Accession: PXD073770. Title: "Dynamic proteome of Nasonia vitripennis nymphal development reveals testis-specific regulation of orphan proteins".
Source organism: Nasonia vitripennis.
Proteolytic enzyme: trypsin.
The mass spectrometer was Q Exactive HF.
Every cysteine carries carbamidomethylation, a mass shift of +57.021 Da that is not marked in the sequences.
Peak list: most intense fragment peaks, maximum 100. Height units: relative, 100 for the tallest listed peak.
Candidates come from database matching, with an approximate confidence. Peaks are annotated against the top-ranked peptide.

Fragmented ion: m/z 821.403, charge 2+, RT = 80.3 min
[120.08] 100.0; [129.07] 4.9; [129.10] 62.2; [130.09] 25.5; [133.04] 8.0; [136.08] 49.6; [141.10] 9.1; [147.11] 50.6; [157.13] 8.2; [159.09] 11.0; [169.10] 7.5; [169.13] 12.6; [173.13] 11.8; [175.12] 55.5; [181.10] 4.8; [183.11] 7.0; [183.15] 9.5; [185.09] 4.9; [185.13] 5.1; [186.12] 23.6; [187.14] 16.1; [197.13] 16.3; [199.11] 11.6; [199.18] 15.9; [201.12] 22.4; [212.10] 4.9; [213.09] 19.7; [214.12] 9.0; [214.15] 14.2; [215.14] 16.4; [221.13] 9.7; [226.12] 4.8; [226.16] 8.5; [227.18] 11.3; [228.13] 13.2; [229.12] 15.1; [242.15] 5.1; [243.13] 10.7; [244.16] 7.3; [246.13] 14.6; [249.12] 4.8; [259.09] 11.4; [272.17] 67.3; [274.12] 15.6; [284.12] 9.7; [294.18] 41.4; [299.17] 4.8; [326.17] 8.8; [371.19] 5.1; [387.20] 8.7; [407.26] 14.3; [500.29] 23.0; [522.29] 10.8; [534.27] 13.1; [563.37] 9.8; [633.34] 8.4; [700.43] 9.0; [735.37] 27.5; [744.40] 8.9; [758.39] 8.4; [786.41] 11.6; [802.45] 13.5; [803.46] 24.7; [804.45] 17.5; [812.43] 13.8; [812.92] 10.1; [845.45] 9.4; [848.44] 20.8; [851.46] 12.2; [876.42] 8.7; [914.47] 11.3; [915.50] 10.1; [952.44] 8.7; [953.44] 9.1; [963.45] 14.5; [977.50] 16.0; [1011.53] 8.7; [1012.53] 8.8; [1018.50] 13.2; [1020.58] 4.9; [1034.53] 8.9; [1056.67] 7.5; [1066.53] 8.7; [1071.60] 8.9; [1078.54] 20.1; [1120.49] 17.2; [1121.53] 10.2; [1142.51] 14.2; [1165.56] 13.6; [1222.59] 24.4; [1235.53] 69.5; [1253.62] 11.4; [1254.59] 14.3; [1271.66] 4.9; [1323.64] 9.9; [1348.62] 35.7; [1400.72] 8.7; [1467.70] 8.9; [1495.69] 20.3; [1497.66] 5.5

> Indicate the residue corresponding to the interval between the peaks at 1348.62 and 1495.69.
They sit 147.07 apart, and that matches phenylalanine (F) (residue mass 147.07).

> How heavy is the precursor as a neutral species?
By the relation M = (m/z − 1.00728) × 2, M is 1640.791 Da.

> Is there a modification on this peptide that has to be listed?
Yes, acetylation on the N-terminus.

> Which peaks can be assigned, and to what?
ion	m/z
y1 +K	147.11
y2 +F	294.18
y3 +L	407.26
y4 +D	522.29
y9	1142.51
b4	500.29
b6 +PF	744.40
b7 +T	845.45
b10 +CDD	1235.53
b11 +L	1348.62
b12 +F	1495.69
y1-H2O	129.10
y1-NH3	130.09
b2-H2O	213.09
b3-H2O	326.17
imm. F	120.08
imm. C(cam)	133.04

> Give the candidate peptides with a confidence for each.
[+42.0106]-STLRPFTCDDLFK
Estimated confidence: high

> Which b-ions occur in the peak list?
b4, b6, b7, b10, b11 and b12.

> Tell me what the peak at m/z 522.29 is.
The peak at m/z 522.29 comes from y4, that is, the last 4 residues (DLFK), charge 1+.